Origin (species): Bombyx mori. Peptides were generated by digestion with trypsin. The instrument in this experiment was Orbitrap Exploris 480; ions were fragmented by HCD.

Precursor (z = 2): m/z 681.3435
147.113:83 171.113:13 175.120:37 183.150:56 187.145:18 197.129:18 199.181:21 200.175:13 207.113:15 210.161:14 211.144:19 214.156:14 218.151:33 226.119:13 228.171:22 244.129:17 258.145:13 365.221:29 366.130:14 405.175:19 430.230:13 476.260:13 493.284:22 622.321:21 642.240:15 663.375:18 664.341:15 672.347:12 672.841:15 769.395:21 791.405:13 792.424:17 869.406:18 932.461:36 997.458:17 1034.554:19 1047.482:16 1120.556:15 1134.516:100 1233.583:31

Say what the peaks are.
147.113 y(1) +K, 218.151 y(2) +A, 365.221 y(3) +F, 493.284 y(4) +Q, 622.321 y(5) +E, 769.395 y(6) +F, 932.461 y(7) +Y, 1047.482 y(8) +D, 1134.516 y(9) +S, 1233.583 y(10) +V, 228.171 b(2) +KV, 430.230 b(4) +SD, 869.406 b(7) +YFE, 997.458 b(8) +Q, 210.161 b(2)-H2O, 211.144 b(2)-NH3, 200.175 a(2), 366.130 internal-SDY, 405.175 internal-FEQ

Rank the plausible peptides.
KVSDYFEQFAK - very strong

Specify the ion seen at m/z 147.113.
At m/z 147.113 the ion is y(1), which denotes the last residue (K), charge 1+.